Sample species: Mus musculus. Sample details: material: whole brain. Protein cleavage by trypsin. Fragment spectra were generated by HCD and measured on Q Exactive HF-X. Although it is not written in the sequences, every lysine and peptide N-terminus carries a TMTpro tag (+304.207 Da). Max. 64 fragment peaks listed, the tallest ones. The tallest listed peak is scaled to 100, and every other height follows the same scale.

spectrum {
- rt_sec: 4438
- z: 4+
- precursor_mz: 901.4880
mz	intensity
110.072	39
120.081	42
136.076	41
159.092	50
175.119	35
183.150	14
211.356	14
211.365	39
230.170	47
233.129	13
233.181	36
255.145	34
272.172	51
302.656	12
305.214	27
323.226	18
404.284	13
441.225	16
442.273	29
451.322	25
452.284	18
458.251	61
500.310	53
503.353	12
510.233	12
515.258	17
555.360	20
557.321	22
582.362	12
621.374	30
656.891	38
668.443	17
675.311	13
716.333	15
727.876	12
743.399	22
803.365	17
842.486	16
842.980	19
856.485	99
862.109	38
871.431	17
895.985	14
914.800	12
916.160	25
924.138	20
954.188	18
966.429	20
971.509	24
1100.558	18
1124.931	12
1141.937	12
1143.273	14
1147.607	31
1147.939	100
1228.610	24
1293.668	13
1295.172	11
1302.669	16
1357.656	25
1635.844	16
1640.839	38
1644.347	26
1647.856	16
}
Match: FKDLEALEEEKEQEDLWVWPR via the M+1 peak
Confidence: 75%
Also possible: none of these - 25%
Observed mass: 3601.923 Da (M+1 peak)
Annotated peaks: y1 +R 175.119, y2 +P 272.172, y3 +W 458.251, y4 +V 557.321, y5 +W 743.399, y6 +L 856.485, y7 +D 971.509, y8 +E 1100.558, y9 +Q 1228.610, y10 +E 1357.656, b1 +F 452.284, b3^2 +KD 500.310, b5^2 +LE 621.374, b6^2 +A 656.891, b15^3 916.160, b20^3 1143.273, y2-NH3 255.145, y3-NH3 441.225, y18-NH3^2 1293.668, imm(F) 120.081, imm(W) 159.092, whole tag 305.214